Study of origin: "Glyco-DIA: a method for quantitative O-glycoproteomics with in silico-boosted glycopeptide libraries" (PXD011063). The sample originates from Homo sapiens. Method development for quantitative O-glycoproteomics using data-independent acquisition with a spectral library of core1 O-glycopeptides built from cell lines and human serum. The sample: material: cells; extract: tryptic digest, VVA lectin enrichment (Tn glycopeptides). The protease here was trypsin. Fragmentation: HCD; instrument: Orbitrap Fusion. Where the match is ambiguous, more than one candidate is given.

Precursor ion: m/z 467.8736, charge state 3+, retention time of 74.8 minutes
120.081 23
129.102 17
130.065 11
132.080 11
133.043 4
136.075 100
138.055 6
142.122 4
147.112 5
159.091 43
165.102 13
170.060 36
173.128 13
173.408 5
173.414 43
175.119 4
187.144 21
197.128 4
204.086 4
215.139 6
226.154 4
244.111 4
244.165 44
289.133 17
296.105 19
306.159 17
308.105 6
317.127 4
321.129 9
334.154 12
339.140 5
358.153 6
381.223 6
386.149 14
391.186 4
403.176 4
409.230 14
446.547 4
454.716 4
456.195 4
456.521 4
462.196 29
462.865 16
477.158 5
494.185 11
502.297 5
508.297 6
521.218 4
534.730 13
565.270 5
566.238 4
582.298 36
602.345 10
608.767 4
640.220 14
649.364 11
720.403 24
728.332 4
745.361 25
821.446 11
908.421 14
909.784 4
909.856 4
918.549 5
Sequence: WFC[Carbamidomethyl]YYNSHPK
How sure: very strong, 99%
Alternative assignments: none found
Modifications: carbamidomethylation on C3
Chemical formula: C67H84N16O16S
Monoisotopic mass: 1400.5972 Da
Mass error: +1.3 ppm
Intensity explained: 52%
From protein: MORC family CW-type zinc finger protein 4 (MORC4, Q8TE76)
Location: 451-460
Protein's organism: Homo sapiens
Residues the ladder does not order: W1-F2, N6-S7
Identified fragments: 147.112 = y1, 244.165 = y2, 381.223 = y3, 582.298 = y5, 745.361 = y6, 908.421 = y7, 454.716 = y7^2+, 534.730 = y8^2+, 334.154 = b2, 494.185 = b3, 129.102 = y1-H2O, 226.154 = y2-H2O, 565.270 = y5-NH3, 728.332 = y6-NH3, 306.159 = a2, 462.196 = parent-NH3^3+, 308.105 = internal-FC[Carbamidomethyl], 321.129 = internal-NSH-H2O, 339.140 = internal-NSH, 120.081 = F immonium, 133.043 = C(cam) immonium, 136.075 = Y immonium, 159.091 = W immonium